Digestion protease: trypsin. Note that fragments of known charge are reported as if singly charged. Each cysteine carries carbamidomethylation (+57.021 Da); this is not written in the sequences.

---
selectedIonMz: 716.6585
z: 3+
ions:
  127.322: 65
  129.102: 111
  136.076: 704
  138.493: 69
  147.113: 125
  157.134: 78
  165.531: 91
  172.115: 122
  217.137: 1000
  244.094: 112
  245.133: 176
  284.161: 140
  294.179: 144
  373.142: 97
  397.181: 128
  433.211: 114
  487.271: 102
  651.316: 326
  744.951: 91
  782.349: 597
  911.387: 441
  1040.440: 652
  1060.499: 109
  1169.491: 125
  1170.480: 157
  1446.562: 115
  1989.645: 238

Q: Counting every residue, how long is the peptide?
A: 18 amino acid residues.

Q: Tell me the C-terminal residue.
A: That is lysine (K).

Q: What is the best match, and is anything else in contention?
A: MLTSIVGYNEEEMNNEFK (0.99)

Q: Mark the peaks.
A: 217.137 -> a2, 136.076 -> imm(Y), 1040.440 -> y8, 782.349 -> y6, 911.387 -> y7, 651.316 -> y5, 245.133 -> b2, 294.179 -> y2, 147.113 -> y1, 1169.491 -> y9, 1446.562 -> y11, 433.211 -> b4, 244.094 -> internal NE, 129.102 -> y1-H2O

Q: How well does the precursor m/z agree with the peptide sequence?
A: Error -0.7 ppm vs. calculated m/z 716.6590.

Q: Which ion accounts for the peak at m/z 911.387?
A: The signal at m/z 911.387 is annotated y7: the last 7 residues (EMNNEFK), charge 1+.

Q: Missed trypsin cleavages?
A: Missed cleavages: none.

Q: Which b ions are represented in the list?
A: b2 and b4.